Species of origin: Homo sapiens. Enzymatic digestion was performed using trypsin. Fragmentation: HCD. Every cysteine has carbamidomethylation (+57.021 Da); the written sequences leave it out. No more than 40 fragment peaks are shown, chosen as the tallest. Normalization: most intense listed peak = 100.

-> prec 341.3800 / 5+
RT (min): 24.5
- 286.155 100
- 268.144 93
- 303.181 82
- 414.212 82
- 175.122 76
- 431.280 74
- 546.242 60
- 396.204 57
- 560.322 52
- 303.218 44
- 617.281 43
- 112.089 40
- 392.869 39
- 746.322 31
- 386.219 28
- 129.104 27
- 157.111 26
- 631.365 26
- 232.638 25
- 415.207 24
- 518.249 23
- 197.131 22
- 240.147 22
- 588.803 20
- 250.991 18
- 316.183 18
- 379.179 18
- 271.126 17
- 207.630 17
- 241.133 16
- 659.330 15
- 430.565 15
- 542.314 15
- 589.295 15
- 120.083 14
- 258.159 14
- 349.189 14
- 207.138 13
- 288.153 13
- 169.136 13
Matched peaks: b2 at 286.155; b2-H2O at 268.144; b3 at 414.212; y1 at 175.122; y3 at 431.280; MREE internal at 546.242; b3-H2O at 396.204; y4 at 560.322; y2 at 303.218; imm(R-NH3) at 112.089; y9^3 at 392.869; a3 at 386.219; y1-H2O at 157.111; y5 at 631.365; y9^2 at 588.803; y5^2 at 316.183; y3-NH3^2 at 207.630; y10^3 at 430.565; y4-H2O at 542.314; a2 at 258.159; y8^3 at 349.189; MR internal at 288.153
Peptide candidates:
1) REQLMREEAEQKR, probability 90%
PTMs: none
Elemental formula: C68H119N25O24S
Calculated mass: 1701.8581 Da
Bonds covered: 9 of 12
Order not shown by the fragments: R1-E2, R6-E8